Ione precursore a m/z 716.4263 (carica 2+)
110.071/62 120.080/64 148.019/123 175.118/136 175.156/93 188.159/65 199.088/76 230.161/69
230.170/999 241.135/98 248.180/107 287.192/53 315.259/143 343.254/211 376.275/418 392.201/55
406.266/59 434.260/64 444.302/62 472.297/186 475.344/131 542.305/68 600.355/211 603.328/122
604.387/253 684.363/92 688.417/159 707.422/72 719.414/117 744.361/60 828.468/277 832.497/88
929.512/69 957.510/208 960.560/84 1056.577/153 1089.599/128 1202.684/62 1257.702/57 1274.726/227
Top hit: (+229.16)-IEQLDEVK(+229.16)
Match confidence: 99%
Not ruled out: nothing close
Modifications: a TMT 6/10/11-plex tag on the N-terminus and a TMT 6/10/11-plex tag on K8; Molecular formula: C58[13C]8H112N12[15N]2O20; Monoisotopic mass: 1430.8386 Da; Precursor mass error: -0.4 ppm; Explained intensity: 66%; Protein match: Nischarin (Nisch, Q80TM9); Location: 391-398; Species: Mus musculus; Neutral mass: 1430.838 Da; Order not fixed by the main ion series: none
Fragment assignments: {"230.170": "tag ion", "315.259": "a1", "343.254": "b1", "376.275": "y1", "444.302": "a2", "472.297": "b2", "475.344": "y2", "600.355": "b3", "604.387": "y3", "707.422": "p-H2O^2+", "719.414": "y4", "828.468": "b5", "832.497": "y5", "929.512": "a6", "957.510": "b6", "960.560": "y6", "1056.577": "b7", "1089.599": "y7"}

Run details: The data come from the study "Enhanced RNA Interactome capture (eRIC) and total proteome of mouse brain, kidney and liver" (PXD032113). Material from Mus musculus was analysed. Recorded for this sample: strain: C57BL/6J; genotype: wild type. Proteins were subjected to digestion with trypsin. Tandem mass spectra were obtained on Orbitrap Fusion Lumos.